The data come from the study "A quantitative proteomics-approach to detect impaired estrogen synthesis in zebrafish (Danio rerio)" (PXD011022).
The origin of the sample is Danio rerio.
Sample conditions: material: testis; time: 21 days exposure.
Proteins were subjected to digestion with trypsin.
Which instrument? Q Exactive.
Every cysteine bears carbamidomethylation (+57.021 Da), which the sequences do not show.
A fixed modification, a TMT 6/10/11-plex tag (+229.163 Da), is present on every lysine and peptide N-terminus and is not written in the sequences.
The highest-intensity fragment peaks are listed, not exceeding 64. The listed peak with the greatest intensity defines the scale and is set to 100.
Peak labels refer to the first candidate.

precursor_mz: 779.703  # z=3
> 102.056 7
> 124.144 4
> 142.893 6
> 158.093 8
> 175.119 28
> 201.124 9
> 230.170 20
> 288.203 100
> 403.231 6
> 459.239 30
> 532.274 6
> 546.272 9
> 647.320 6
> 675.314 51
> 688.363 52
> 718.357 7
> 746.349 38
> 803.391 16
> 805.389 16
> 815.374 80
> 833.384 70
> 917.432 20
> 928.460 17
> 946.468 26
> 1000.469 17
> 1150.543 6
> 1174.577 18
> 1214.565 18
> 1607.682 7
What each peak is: E immonium at 102.056; y1-NH3 at 158.093; y1 at 175.119; internal SL at 201.124; cleaved tag at 230.170; y2 at 288.203; y3 at 403.231; b2 at 459.239; y4 at 532.274; b3 at 546.272; a4 at 647.320; b4 at 675.314; y6 at 688.363; a5 at 718.357; b5 at 746.349; y7 at 803.391; a6 at 805.389; b6-H2O at 815.374; b6 at 833.384; y8 at 917.432; b7-H2O at 928.460; b7 at 946.468; y9-CH4SO at 1000.469; b9 at 1174.577; y11-CH4SO at 1214.565
Top hit: NDSEASLIDVM[+15.9949]NDGVEDLR (secure)
PTMs: oxidation on M11; Chemical formula: C92[13C]4H158N25[15N]O39S; Calculated mass: 2336.1005 Da; Bonds covered: 14 of 18; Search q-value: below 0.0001; Organism: Danio rerio; Order not fixed by the main ion series: N1-D2, I8-D9, V10-M11, G14-V15